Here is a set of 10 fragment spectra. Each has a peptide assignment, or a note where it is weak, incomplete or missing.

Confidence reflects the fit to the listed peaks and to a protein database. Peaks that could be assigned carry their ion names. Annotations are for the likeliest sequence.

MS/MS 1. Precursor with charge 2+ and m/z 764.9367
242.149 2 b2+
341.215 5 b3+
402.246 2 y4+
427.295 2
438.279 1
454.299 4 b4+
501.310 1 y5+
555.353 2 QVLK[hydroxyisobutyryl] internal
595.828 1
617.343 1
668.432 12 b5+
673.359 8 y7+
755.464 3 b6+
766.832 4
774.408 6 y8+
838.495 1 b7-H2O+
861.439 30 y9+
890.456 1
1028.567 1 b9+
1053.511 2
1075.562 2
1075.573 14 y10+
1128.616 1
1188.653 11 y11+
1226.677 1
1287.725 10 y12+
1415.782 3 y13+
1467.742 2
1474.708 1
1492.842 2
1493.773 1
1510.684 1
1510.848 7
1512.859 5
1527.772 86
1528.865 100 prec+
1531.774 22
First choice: LQVLK[hydroxyisobutyryl]STGDVVAGR (prob. 90%)
Modified residues: hydroxyisobutyrylation on K5
Mass error: -2.1 ppm
Share of listed intensity explained: 60%
Organism: Mus musculus

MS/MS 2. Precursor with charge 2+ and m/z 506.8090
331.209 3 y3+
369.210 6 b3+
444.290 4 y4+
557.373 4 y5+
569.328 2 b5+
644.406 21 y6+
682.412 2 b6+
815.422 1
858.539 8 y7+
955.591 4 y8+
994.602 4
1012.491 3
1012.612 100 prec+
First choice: GPK[hydroxyisobutyryl]SLIGVR (prob. 90%)
Modified residues: hydroxyisobutyrylation on K3
Mass error: -4.2 ppm
Share of listed intensity explained: 95%
Organism: Mus musculus

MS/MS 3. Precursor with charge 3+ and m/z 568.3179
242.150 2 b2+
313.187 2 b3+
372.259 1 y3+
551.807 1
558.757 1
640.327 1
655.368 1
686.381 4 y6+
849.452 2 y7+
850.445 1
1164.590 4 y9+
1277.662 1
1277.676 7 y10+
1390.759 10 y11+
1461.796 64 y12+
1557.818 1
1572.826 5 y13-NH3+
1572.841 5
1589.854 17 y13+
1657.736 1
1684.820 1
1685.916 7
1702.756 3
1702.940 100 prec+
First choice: IQALLDK[Lactyl]YNAEKPK (prob. 75%)

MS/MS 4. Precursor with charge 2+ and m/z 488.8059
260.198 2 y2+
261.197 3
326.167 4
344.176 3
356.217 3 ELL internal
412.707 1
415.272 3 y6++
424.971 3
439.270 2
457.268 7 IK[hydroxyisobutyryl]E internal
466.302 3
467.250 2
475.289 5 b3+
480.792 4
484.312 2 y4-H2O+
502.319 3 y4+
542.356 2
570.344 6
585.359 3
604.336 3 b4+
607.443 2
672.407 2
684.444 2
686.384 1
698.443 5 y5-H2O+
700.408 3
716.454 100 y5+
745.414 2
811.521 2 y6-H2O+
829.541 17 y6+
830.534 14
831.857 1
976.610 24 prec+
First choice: FIK[hydroxyisobutyryl]ELLK (prob. 45%); else FIK[hydroxyisobutyryl]ELIK (prob. 45%)

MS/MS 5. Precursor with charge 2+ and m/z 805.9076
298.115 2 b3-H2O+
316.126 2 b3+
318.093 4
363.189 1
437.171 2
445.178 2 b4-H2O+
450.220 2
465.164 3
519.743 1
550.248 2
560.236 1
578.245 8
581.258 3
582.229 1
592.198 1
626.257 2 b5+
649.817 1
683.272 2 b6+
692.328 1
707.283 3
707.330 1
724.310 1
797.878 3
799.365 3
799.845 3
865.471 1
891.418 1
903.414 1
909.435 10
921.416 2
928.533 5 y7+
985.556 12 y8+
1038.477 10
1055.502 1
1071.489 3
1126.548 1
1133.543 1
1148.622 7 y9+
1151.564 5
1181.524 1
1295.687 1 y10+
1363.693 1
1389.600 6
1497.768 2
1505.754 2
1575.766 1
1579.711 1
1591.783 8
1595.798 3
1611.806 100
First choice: NNSFYGPEVK[hydroxyisobutyryl]IEK (prob. 25%); else NNSFYGPEVKIEK[hydroxyisobutyryl] (prob. 10%)

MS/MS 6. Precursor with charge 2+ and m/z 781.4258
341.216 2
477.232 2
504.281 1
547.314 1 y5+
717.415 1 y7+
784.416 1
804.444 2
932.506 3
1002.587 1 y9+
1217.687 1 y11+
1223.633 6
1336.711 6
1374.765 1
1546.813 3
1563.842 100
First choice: ATTASQAK[hydroxyisobutyryl]AVLSAEK (prob. 40%)

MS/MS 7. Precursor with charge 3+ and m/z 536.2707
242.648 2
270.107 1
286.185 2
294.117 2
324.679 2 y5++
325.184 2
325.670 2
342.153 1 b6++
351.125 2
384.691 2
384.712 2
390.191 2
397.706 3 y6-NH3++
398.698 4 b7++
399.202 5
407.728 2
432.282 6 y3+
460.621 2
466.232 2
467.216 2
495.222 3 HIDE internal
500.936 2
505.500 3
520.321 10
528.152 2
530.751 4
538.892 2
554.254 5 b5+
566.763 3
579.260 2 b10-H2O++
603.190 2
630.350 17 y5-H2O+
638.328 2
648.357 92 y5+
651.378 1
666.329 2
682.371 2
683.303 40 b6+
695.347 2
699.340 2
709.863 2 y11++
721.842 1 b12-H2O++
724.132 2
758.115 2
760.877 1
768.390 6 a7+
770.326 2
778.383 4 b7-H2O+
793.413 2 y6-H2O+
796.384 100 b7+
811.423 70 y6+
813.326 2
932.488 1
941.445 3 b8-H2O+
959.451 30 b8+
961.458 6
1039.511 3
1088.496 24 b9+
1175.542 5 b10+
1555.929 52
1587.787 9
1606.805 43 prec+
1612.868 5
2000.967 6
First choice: TSHIDELYESAK[hydroxyisobutyryl]K (prob. 75%); else TSHIDELYESAKK[hydroxyisobutyryl] (prob. 15%)
Organism: Mus musculus

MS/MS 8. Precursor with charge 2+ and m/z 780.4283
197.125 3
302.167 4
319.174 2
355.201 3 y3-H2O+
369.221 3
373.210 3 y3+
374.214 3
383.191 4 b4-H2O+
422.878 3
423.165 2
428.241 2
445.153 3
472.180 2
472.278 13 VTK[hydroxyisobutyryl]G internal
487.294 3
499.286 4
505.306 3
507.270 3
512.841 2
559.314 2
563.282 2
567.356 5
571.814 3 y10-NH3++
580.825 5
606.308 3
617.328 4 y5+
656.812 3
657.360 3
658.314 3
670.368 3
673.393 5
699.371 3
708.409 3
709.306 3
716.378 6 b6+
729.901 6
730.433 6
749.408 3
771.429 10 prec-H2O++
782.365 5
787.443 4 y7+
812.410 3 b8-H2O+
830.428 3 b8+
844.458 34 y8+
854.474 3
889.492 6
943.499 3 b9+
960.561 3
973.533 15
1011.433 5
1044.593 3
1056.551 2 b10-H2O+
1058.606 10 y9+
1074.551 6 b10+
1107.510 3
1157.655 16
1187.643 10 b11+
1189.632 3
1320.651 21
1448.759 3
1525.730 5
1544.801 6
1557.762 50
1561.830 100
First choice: AETVTK[hydroxyisobutyryl]GGIMLPEK (prob. 90%)
Modified residues: hydroxyisobutyrylation on K6
Mass error: +9.2 ppm
Share of listed intensity explained: 25%

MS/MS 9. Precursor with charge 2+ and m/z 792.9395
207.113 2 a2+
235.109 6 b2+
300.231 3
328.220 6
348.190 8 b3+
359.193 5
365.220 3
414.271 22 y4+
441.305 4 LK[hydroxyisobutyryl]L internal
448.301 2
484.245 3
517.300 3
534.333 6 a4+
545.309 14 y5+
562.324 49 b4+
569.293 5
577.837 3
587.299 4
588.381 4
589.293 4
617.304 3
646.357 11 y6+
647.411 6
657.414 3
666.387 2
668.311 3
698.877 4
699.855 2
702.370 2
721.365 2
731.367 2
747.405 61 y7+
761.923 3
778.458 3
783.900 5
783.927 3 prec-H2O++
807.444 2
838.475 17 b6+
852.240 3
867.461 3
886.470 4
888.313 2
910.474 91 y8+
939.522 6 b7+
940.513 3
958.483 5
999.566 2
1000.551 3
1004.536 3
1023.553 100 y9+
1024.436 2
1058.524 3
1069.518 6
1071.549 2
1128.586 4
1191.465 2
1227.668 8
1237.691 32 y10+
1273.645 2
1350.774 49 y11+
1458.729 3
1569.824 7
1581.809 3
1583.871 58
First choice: SFLK[hydroxyisobutyryl]LYTTMPVAK (prob. 90%)
Modified residues: hydroxyisobutyrylation on K4
Mass error: +0.7 ppm
Share of listed intensity explained: 69%
Organism: Mus musculus

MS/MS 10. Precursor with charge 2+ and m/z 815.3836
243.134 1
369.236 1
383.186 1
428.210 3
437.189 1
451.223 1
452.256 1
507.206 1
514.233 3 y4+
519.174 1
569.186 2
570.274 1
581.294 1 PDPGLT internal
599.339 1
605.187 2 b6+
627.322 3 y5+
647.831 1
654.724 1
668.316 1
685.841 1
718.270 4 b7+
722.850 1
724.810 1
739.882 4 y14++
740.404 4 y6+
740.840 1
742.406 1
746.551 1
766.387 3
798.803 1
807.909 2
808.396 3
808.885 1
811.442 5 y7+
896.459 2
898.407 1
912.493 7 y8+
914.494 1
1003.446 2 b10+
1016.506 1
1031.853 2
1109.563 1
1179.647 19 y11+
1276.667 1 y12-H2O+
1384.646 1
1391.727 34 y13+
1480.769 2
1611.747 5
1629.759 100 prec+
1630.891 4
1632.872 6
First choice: C[Trioxidation]SPDPGLTALLSDHR (prob. 90%)
Modified residues: trioxidation on C1
Mass error: +3.8 ppm
Share of listed intensity explained: 75%
Organism: Mus musculus

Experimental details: Species of origin: Mus musculus. Enzymatic digestion was performed using trypsin. Measurements were performed with timsTOF Pro as the instrument. Processing: isotope clusters collapsed and converted to charge 1; other peaks left as measured.